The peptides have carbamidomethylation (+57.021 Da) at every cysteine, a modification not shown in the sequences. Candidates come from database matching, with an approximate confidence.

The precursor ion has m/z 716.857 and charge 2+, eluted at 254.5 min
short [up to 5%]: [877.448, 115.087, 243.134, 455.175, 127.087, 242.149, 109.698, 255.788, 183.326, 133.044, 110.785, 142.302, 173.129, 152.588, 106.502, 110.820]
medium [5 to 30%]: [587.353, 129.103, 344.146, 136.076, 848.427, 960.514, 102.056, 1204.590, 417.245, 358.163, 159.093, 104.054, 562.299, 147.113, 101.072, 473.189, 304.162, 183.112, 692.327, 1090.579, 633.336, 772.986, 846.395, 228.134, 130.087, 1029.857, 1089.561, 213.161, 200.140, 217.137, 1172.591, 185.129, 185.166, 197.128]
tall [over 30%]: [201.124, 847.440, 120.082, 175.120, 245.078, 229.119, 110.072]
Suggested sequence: DLDELMEAVLER
Est. probability: 99%
Molecular formula: C60H101N15O23S
Calculated monoisotopic mass: 1431.6915 Da
Explained intensity: 57%
Source protein: Epithelial sodium channel subunit beta (SCNN1B, P51168)
Protein positions: 114-125
Protein's organism: Homo sapiens
Ion assignments: Imm-E at 102.056, Imm-M at 104.054, y1 at 175.120, int VL-CO at 185.166, a2 at 201.124, int VL at 213.161, b2 at 229.119, int EL at 243.134, int DE at 245.078, y2 at 304.162, b3 at 344.146, int LDE at 358.163, y3 at 417.245, b4-H2O at 455.175, b4 at 473.189, y5 at 587.353, y7 at 847.440, y8 at 960.514, y9 at 1089.561, y10 at 1204.590

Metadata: In terms of species, the sample is from Homo sapiens. Conditions of this sample: material: colon mucosa biopsy (sigmoid); clinical group: healthy control; method: nanoLC C18, Q Exactive Plus, positive DDA, label-free. Protein cleavage by trypsin. The spectra were recorded with HCD fragmentation.